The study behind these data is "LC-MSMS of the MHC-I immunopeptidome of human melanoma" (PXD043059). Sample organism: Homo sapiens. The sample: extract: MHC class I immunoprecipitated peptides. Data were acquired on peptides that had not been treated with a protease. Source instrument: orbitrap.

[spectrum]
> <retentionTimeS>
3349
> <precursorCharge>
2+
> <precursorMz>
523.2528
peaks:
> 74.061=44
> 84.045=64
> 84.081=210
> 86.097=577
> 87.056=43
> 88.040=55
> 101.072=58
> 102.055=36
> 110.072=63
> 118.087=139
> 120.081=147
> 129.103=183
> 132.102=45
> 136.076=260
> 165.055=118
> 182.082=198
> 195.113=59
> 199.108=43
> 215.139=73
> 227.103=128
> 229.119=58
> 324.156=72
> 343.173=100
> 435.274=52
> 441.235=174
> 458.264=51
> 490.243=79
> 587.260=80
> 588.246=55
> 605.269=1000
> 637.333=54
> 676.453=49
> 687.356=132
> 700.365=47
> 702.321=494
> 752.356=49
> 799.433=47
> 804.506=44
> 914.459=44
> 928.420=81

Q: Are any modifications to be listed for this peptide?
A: No, none to report.

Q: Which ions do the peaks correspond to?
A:
y(1): 118.09
y(4): 441.24
b(3): 343.17
b(4): 490.24
b(5): 605.27
b(6): 702.32
b(8): 928.42
y(2)-H2O: 229.12
b(5)-H2O: 587.26
b(5)-NH3: 588.25
internal PP: 195.11
internal PE-CO: 199.11
internal PE: 227.10
internal PPE: 324.16
E-H2O immonium: 84.05
D immonium: 88.04
E immonium: 102.06
F immonium: 120.08

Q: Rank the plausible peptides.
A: RADFDPPEV (near certain)

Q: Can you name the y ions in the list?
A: y1 and y4.

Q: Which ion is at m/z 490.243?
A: That peak, m/z 490.243, is b(4): the first 4 residues (RADF), charge 1+.

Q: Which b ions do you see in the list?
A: b3, b4, b5, b6 and b8.